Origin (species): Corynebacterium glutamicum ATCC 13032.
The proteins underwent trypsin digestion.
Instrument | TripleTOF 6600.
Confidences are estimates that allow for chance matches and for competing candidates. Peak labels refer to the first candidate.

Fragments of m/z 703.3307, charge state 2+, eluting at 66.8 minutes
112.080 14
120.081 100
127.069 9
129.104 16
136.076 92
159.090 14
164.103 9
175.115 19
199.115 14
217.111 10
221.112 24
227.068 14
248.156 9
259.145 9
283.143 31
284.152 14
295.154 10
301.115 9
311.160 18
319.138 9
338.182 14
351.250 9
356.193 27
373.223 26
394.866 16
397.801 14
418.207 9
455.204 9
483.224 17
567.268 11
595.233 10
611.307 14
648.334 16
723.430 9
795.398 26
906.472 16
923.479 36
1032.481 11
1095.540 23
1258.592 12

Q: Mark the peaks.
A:
373.223  y3 +PTR
648.334  y5 +FQ
923.479  y7 +QF
1095.540  y9 +GD
1258.592  y10 +Y
259.145  y2-NH3
356.193  y3-NH3
283.143  a2
301.115  int GDQ
120.081  Imm-F
136.076  Imm-Y

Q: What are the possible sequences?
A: FYGDQFFQPTR
Chance of being right: 99%

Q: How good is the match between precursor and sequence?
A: That is an error of +0.4 ppm, since the calculated m/z is 703.3304.

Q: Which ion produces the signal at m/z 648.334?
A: The m/z 648.334 peak is y5, meaning the last 5 residues (FQPTR), charge 1+.

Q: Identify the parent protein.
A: TIGR03089 family protein (Cgl0733, Q8NSE3), residues 134 to 144.